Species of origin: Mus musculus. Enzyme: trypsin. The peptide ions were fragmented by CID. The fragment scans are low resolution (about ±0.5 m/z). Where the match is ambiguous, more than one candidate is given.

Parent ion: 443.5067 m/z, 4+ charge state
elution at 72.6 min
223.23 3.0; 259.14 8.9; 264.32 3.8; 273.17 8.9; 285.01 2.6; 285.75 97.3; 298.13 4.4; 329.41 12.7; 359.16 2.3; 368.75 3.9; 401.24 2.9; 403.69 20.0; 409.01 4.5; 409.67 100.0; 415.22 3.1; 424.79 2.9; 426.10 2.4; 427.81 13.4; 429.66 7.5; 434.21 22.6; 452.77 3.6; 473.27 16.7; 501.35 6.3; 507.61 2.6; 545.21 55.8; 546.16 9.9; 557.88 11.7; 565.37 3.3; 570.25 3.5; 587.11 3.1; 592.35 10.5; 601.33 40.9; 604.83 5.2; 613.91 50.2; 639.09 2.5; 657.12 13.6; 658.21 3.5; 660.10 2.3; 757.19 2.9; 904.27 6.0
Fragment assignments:
285.75 → y3^2
545.21 → b3
613.91 → y9^2
601.33 → b9^2
434.21 → y6^2
473.27 → y2
657.12 → y4
329.41 → y4^2
557.88 → b8^2
592.35 → b9-H2O^2
546.16 → b3 isotope
273.17 → b3^2
501.35 → b7^2
904.27 → b6
452.77 → b6^2
658.21 → y4 isotope
570.25 → y3
565.37 → y8^2
757.19 → b5
507.61 → y7^2
Putative IDs: {"[+229.1629]-ESVPDFPLSPPK[+229.1629]": "confident"}
Theoretical neutral mass: 1769.9969 Da; Precursor error: +0.4 ppm; Intensity explained: 66%; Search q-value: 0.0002; Protein match: Stathmin (Stmn1, P54227); Species: Mus musculus; Neutral mass: 1769.998 Da; Residues the ladder does not order: E1-V3, P11-K12